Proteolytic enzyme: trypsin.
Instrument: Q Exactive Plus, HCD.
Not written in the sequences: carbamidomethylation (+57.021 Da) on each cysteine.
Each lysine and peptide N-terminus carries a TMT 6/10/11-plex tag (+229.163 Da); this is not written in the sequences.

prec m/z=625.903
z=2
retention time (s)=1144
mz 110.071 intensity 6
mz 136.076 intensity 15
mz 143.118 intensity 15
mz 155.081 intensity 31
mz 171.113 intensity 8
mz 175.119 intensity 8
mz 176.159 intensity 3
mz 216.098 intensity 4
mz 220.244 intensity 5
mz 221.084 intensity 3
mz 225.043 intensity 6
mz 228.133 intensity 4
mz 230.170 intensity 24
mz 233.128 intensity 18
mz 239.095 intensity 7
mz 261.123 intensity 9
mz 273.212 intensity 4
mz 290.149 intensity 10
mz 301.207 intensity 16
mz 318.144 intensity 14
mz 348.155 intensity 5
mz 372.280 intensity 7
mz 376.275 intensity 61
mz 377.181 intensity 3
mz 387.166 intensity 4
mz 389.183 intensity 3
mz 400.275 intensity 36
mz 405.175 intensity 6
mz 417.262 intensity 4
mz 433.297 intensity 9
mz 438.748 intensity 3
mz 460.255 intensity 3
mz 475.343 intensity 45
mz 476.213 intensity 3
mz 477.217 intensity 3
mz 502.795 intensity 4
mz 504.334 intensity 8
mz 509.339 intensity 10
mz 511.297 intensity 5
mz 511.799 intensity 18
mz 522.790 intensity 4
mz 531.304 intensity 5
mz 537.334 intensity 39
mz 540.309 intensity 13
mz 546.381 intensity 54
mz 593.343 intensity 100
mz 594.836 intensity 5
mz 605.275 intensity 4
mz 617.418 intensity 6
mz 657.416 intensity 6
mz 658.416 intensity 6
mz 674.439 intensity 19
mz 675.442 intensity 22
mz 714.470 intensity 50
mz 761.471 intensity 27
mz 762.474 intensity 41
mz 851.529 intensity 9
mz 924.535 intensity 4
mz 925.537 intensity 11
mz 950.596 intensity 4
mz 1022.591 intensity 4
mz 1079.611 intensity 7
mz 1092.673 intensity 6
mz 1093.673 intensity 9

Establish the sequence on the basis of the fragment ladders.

The neutral mass calculated from the precursor m/z 625.903 and charge 2+ is 1249.791 Da.

y series | from C-terminus | start H2O + H+ (19.018):
y1 376.275: +357.257 = K(+229.16)
y2 433.297: +57.022 = G
y3 504.334: +71.037 = A
y4 617.418: +113.084 = L/I
y5 714.470: +97.052 = P
y6 851.529: +137.059 = H
y7 950.596: +99.067 = V
From: last y ion; to: whole peptide (MH+); difference: 300.20 = A with the terminal +229.16

b ions in order from the N-terminus, measured from a proton (1.007):
b1 301.207: +300.200 = A with the terminal +229.16
b2 400.275: +99.068 = V
b3 537.334: +137.059 = H

Match: AVHPLAGK, calculated mass 1249.791 Da. These steps cannot tell L from I.

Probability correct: 0.99
Identified fragments: 110.071 (imm H), 230.170 (intact tag), 273.212 (a1), 301.207 (b1), 372.280 (a2), 376.275 (y1), 400.275 (b2), 433.297 (y2), 504.334 (y3), 509.339 (a3), 537.334 (b3), 617.418 (y4), 714.470 (y5), 851.529 (y6), 950.596 (y7)